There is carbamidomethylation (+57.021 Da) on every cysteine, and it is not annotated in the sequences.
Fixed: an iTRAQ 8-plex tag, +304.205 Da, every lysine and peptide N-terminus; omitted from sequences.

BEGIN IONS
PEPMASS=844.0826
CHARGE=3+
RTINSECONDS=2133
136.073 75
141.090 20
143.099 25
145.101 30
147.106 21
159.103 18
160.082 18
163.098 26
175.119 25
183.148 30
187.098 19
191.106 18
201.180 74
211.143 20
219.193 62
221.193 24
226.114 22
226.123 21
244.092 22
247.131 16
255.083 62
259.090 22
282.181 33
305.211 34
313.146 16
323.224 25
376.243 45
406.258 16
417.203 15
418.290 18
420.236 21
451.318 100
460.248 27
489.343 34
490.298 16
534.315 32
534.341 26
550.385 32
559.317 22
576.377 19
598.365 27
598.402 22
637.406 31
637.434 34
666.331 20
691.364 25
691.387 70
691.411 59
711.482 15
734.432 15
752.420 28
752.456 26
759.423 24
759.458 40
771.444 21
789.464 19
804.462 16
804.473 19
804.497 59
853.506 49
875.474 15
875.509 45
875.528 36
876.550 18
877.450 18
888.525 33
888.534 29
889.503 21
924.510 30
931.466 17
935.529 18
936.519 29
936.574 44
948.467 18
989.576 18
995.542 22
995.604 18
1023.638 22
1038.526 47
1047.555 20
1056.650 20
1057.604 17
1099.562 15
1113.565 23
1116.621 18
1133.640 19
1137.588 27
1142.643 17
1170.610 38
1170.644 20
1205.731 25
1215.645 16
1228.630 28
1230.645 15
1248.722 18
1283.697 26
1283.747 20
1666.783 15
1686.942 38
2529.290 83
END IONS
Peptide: NAYGNVDVYDDQISLVGIDR (90%)
Chemical formula: C103[13C]7H172N29[15N]O38
Monoisotopic mass: 2529.2654 Da
Precursor error: -15.6 ppm
Intensity explained: 11%
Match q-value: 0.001
Explained peaks:
136.073  Imm-Y
175.119  y(1)
305.211  intact tag
460.248  y(4)
490.298  b(2)
559.317  y(5)
759.423  y(7)
1038.526  b(7)
1137.588  b(8)
1230.645  y(11)

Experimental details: Source species: Arachis hypogaea. Sample details: run type: fraction series; material: shell; extract: high-pH reversed-phase peptide fraction; itraq channels: mixed treatment conditions. The protease here was trypsin. MS used: TripleTOF 5600.